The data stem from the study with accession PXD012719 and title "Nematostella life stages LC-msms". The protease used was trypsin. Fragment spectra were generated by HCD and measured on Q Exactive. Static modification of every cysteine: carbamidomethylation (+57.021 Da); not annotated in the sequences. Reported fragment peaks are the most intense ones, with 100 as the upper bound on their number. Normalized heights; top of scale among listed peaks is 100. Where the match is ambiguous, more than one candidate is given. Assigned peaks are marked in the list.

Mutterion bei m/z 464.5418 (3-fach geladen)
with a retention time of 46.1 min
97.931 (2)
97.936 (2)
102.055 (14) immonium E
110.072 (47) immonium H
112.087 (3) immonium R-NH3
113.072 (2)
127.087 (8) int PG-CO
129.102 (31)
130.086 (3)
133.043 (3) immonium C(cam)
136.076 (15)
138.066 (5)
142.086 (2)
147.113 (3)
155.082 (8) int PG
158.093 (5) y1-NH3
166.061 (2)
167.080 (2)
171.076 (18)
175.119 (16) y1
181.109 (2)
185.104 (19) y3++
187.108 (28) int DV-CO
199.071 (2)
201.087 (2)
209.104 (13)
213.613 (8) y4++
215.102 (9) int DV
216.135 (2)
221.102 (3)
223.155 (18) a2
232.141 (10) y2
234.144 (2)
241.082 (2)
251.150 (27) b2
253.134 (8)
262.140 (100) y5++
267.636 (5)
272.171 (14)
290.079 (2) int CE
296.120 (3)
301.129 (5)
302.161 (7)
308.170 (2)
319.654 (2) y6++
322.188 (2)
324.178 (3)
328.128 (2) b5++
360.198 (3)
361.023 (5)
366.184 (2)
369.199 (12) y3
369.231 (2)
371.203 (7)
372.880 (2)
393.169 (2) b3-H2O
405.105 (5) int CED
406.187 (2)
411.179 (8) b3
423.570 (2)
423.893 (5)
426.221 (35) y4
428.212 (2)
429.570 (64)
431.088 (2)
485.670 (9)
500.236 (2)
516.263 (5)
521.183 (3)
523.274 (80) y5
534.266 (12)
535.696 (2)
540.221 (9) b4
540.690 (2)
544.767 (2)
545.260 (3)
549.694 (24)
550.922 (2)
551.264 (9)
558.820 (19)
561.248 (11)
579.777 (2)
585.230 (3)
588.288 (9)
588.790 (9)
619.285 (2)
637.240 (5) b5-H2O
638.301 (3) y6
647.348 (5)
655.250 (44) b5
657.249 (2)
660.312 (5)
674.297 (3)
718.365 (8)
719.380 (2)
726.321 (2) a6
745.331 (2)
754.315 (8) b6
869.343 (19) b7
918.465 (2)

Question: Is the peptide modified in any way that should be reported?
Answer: No modification to report.

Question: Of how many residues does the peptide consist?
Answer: Number of residues: 12.

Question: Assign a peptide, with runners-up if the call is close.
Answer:
* HLCEDVDPGHGR | high

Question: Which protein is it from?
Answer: Golgi apparatus protein 1 (NEMVEDRAFT_v1g81294, A7RHA9), residues 964 to 975.

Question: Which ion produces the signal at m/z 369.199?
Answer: Peak m/z 369.199 -> y3: the last 3 residues (HGR), charge 1+.

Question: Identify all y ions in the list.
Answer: y1, y2, y3, y4, y5 and y6.